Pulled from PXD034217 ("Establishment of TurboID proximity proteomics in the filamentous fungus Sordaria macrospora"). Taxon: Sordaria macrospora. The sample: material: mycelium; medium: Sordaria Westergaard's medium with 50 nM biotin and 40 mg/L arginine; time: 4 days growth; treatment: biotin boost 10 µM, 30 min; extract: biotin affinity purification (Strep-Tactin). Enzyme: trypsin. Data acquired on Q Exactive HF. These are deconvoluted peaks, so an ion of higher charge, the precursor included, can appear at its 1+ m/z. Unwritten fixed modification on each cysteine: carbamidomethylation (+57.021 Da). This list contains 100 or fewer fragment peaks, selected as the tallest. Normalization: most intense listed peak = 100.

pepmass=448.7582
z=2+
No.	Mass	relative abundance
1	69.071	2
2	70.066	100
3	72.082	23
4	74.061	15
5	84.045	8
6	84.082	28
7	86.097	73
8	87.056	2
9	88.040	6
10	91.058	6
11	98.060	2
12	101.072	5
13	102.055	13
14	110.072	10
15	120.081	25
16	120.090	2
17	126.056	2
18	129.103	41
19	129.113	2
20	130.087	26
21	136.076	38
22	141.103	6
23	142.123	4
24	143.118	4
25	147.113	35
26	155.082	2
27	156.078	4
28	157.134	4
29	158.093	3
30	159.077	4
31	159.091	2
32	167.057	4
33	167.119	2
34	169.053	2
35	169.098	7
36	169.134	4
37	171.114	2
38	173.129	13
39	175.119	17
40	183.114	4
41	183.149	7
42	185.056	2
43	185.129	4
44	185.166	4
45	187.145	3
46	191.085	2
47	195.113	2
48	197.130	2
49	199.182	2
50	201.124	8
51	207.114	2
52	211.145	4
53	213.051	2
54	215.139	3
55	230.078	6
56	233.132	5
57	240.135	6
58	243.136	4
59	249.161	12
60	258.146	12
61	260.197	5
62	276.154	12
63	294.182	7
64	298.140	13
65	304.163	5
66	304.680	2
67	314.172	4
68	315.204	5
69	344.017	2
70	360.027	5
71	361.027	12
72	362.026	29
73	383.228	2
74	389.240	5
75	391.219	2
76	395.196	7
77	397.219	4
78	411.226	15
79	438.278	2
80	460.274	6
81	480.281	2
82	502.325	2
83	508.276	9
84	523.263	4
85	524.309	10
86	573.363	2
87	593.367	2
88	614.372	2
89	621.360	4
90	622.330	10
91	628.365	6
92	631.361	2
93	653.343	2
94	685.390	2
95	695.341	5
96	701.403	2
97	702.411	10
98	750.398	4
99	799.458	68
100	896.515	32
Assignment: PPAELLEK 99%
Modified residues: none
Molecular formula: C41H69N9O13
Explained intensity: 56%
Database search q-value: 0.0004
Protein match: UDP-glucose 4-epimerase (SMACR_01166, A0A8S8ZHJ5)
Protein positions: 359-366
Protein's organism: Sordaria macrospora
Peptide ends: one end was not made by the enzyme
Residues whose order the peaks leave open: none
Peak assignments:
70.066  immonium P
86.097  immonium L/I
799.458  y7
129.103  y1-H2O
147.113  y1
896.515  precursor
84.082  immonium K-NH3
130.087  y1-NH3
411.226  internal PAEL
102.055  immonium E
298.140  internal PAE
276.154  y2
258.146  y2-H2O
702.411  y6
524.309  internal PAELL
508.276  b5
84.045  immonium E-H2O
395.196  b4
389.240  y3
621.360  b6
750.398  b7
314.172  internal AEL
502.325  y4
593.367  a6
631.361  y5
480.281  a5
195.113  b2
167.119  a2